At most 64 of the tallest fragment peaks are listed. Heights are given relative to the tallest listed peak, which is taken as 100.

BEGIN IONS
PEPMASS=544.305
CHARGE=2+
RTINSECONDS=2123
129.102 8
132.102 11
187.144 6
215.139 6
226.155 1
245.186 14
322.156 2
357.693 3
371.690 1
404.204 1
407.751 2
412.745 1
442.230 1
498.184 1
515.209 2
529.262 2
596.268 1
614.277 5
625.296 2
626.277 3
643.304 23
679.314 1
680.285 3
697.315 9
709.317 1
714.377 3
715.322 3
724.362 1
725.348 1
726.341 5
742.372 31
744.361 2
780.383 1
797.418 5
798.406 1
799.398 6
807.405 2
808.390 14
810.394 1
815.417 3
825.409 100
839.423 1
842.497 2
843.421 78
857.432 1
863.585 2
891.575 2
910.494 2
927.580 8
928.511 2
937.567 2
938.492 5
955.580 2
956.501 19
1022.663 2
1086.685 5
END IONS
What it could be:
* KPSESNVTIL (prob. 0.99)
Molecular formula: C47H82N12O17 | Share of listed intensity explained: 76% | Cleavages seen: 7 of 9 | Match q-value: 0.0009 | Source protein: Polycomb protein EED (EED, O75530) | Organism: Homo sapiens | Residues whose order the peaks leave open: K1-P2, S3-E4
Labelled peaks:
ion	m/z
y1	132.102
y2	245.186
b2	226.155
b4	442.230
b5	529.262
b6	643.304
b6++	322.156
b7	742.372
b7++	371.690
b8	843.421
b9	956.501
b6-H2O	625.296
b6-NH3	626.277
b7-H2O	724.362
b7-NH3	725.348
b8-H2O	825.409
b9-H2O	938.492
a7	714.377
a9	928.511
internal TI-CO	187.144
internal TI	215.139
internal PSESN	515.209
internal PSESNV	614.277

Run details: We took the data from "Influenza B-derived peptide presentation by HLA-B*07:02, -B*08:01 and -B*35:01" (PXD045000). Source species: Homo sapiens. Recorded for this sample: strain: C1R.B*07:02; material: B-lymphoblastoid cells; genotype: transfected with HLA-B*07:02; treatment: uninfected; extract: HLA class I peptides immunopurified with W6/32 antibody; fraction: pool 6. The peptides were measured without protease digestion. What were the spectra measured on? Q Exactive.